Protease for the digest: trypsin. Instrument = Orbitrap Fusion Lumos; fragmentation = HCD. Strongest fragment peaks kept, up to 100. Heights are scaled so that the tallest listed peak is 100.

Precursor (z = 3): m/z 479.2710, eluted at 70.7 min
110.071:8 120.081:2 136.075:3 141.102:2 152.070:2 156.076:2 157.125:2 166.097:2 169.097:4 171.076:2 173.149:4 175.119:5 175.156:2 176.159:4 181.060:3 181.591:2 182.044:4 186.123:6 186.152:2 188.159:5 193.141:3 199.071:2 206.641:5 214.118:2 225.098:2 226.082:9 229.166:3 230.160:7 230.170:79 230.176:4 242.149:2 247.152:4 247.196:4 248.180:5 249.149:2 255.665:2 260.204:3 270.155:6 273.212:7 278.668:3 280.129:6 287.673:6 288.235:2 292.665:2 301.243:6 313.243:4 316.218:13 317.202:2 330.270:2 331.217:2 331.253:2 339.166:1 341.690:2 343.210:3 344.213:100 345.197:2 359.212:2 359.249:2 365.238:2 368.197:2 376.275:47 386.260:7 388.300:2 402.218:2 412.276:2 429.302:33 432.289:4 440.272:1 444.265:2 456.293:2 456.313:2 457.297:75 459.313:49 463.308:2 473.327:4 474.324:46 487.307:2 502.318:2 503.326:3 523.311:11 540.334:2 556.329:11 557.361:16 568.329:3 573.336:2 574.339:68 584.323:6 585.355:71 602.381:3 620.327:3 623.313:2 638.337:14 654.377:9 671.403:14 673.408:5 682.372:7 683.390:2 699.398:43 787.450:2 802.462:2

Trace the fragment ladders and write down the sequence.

The neutral mass calculated from the precursor m/z 479.2710 and charge 3+ is 1434.791 Da.

Beginning at water plus a proton (19.018), read the y ions from the C-terminus:
y1 376.275: +357.257 = K(+229.16)
y2 523.311: +147.036 = M(+15.99)
y3 638.337: +115.026 = D
Last y ion to MH+: 797.46 = an unread stretch

In the b series, reading runs from the N-terminus and begins at a proton (1.007):
b1 344.213: +343.206 = N with the terminal +229.16
b2 457.297: +113.084 = L/I
b3 585.355: +128.058 = Q
b4 699.398: +114.043 = N

Joining the ladders at b 699.398 and y 638.337: 99.07 = V

The peptide [TMT6plex]-NLQNVDM[Oxidation]K[TMT6plex] is the match, with a theoretical mass of 1434.791 Da. The mass differences alone cannot distinguish L from I.

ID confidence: 99%
Fragment ions: 186.12 (internal NV-CO) | 214.12 (internal NV) | 230.17 (tag ion) | 242.15 (internal LQ) | 316.22 (a1) | 344.21 (b1) | 359.25 (y1-NH3) | 376.28 (y1) | 429.30 (a2) | 440.27 (b2-NH3) | 457.30 (b2) | 459.31 (y2-CH4SO) | 523.31 (y2) | 557.36 (a3) | 568.33 (b3-NH3) | 574.34 (y3-CH4SO) | 585.36 (b3) | 620.33 (y3-H2O) | 638.34 (y3) | 671.40 (a4) | 673.41 (y4-CH4SO) | 682.37 (b4-NH3) | 699.40 (b4) | 787.45 (y5-CH4SO)